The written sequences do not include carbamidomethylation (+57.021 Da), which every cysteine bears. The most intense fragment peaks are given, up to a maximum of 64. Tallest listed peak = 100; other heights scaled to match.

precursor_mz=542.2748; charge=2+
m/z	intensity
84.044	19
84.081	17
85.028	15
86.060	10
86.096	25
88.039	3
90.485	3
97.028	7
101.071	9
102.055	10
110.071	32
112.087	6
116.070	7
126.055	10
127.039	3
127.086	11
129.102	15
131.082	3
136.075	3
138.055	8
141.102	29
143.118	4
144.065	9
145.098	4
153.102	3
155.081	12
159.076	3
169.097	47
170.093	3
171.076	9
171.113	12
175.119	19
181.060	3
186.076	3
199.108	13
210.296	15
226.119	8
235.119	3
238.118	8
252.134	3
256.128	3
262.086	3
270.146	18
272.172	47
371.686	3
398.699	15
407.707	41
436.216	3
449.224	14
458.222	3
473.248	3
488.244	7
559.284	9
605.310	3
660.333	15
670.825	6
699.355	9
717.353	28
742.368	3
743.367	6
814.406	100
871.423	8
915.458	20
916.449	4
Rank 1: APTPGTASREP
Confidence: almost certain
PTMs: none; Backbone bonds with an ion: 7 of 10; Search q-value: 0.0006; Residues whose order the peaks leave open: A1-P2, S8-E10
Peak identities:
116.070,y1
488.244,y4
559.284,y5
660.333,y6
717.353,y7
814.406,y8
407.707,y8 2+
915.458,y9
169.097,b2
270.146,b3
398.699,y8-H2O 2+
449.224,y9-H2O 2+
252.134,b3-H2O
141.102,a2
127.086,int(PG-CO)
131.082,int(GT-CO)
155.081,int(PG)
159.076,int(GT)
171.113,int(PT-CO)
199.108,int(PT)
238.118,int(TPG-H2O)
256.128,int(TPG)
84.044,immonium E-H2O
102.055,immonium E
112.087,immonium R-NH3

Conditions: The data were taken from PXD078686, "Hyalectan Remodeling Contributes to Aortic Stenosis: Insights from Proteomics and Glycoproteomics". Biological source: Homo sapiens. The sample: material: aortic valve leaflet; extract: 4 M guanidine hydrochloride extract (core matrisome), deglycosylated. The protein sample was treated with trypsin for digestion. How were the spectra acquired? On Q Exactive HF, using HCD.